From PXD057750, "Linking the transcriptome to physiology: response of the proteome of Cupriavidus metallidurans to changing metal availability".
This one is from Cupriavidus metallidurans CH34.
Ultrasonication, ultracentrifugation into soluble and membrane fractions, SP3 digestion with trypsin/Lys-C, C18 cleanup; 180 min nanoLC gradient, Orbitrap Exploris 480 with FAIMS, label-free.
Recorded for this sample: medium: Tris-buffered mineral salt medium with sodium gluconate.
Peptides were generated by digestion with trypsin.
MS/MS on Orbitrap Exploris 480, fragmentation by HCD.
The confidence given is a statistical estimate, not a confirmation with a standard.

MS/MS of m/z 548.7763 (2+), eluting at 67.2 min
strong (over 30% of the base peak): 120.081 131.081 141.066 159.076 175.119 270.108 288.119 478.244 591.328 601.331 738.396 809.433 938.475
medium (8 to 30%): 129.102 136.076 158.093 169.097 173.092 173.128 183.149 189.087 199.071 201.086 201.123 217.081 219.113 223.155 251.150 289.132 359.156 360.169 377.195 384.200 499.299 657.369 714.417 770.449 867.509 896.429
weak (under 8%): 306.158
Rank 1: ASEAFLTAMR [0.99]
PTMs: none
Precursor error: -0.2 ppm
Explained intensity: 76%
Bonds covered: 8 of 9
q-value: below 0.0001
From protein: Glutamate-1-semialdehyde 2,1-aminomutase (hemL, Q1LQM3)
Position in protein: 220-229
Taxon: Cupriavidus metallidurans
Fragment assignments:
m/z 120.081: imm F
m/z 131.081: a2
m/z 141.066: b2-H2O
m/z 158.093: y1-NH3
m/z 159.076: b2
m/z 173.092: int TA
m/z 175.119: y1
m/z 189.087: int SE-CO
m/z 199.071: int SE-H2O
m/z 201.086: int EA
m/z 217.081: int SE
m/z 219.113: int AF
m/z 270.108: b3-H2O
m/z 288.119: b3
m/z 289.132: y2-NH3
m/z 306.158: y2
m/z 359.156: b4
m/z 360.169: y3-NH3
m/z 377.195: y3
m/z 478.244: y4
m/z 591.328: y5
m/z 738.396: y6
m/z 809.433: y7
m/z 938.475: y8